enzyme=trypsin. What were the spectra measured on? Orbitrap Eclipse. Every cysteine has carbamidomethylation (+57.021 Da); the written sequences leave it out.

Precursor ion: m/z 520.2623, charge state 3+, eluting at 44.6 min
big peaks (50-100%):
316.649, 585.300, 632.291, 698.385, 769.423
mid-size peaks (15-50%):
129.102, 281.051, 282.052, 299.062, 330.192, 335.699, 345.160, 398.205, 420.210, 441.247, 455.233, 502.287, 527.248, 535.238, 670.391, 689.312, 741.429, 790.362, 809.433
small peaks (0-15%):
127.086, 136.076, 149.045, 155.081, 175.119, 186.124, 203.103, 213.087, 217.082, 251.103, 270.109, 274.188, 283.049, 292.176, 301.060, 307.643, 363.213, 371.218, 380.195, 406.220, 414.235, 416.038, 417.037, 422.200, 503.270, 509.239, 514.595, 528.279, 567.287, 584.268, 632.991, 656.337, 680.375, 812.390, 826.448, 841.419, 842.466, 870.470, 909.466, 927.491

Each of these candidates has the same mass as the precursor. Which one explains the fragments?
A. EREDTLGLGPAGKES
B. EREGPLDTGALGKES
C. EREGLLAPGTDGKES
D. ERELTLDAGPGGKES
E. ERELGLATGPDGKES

Chosen: E (ERELGLATGPDGKES). Matched b and y ions: 1 for A, 1 for B, 6 for C, 2 for D and 13 for E.

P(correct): 99%
Fragment ions: 127.086 int. GP-CO, 155.081 int. GP, 186.124 int. GK, 213.087 int. PD, 217.082 y2-H2O+, 270.109 int. GPD, 307.643 y6-H2O++, 316.649 y6++, 345.160 y7++, 398.205 int. PDGK, 420.210 y4+, 422.200 y9-H2O++, 527.248 int. PDGKE, 528.279 b4+, 535.238 y5+, 567.287 b5-H2O+, 585.300 b5+, 632.291 y6+, 670.391 a6+, 680.375 b6-H2O+, 689.312 y7+, 698.385 b6+, 741.429 a7+, 769.423 b7+, 790.362 y8+, 870.470 b8+, 927.491 b9+